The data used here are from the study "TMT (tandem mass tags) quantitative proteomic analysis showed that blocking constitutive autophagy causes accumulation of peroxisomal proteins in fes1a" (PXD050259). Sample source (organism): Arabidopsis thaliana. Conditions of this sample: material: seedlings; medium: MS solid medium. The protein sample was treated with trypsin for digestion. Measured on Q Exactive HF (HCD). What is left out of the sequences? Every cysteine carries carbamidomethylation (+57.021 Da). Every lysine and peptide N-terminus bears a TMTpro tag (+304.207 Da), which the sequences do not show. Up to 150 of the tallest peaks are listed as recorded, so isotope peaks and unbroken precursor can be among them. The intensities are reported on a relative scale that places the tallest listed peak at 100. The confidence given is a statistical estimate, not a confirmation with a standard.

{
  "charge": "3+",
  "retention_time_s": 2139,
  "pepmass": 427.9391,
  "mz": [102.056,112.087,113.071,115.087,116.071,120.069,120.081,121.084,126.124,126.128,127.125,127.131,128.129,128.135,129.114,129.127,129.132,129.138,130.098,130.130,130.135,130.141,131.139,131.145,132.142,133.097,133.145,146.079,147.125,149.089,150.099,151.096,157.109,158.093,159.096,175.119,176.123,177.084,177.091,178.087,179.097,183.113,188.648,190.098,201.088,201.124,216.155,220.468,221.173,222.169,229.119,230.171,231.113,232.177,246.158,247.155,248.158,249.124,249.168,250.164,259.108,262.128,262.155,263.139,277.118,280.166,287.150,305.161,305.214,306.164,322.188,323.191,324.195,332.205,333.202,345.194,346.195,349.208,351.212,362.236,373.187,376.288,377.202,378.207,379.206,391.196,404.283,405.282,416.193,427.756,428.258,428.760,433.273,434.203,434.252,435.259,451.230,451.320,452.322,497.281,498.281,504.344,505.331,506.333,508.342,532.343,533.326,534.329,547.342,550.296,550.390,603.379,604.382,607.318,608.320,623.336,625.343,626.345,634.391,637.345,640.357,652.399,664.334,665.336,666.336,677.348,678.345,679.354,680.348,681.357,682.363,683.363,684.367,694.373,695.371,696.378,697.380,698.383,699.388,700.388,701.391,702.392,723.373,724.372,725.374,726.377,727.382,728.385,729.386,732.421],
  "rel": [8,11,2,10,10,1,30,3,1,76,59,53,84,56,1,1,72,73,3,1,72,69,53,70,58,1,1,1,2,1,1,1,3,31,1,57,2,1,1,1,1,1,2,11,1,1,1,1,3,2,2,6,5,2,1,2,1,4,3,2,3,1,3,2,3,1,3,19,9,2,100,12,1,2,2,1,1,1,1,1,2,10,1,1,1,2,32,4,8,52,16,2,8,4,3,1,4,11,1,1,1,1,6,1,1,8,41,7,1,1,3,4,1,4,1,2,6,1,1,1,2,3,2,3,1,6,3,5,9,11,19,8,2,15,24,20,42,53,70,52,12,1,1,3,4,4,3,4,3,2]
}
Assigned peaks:
451.320,y1 +K
550.390,y2 +V
362.236,b1 +G
433.273,b2 +A
532.343,b3 +V
603.379,b4 +A
732.421,b5 +E
504.344,a3
102.056,E immonium
305.214,whole tag
126.124,reporter
126.128,reporter
127.125,reporter
127.131,reporter
128.129,reporter
128.135,reporter
129.127,reporter
129.132,reporter
129.138,reporter
130.130,reporter
130.135,reporter
130.141,reporter
131.139,reporter
131.145,reporter
132.142,reporter
133.145,reporter
452.322,y1 isotope
604.382,b4 isotope
What it could be:
- GAVAEVK: 0.90
Calculated mass: 1280.7949 Da
Precursor error: +0.4 ppm
Explained intensity: 46%
Bond coverage: 6 of 6
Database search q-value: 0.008
Order not shown by the fragments: none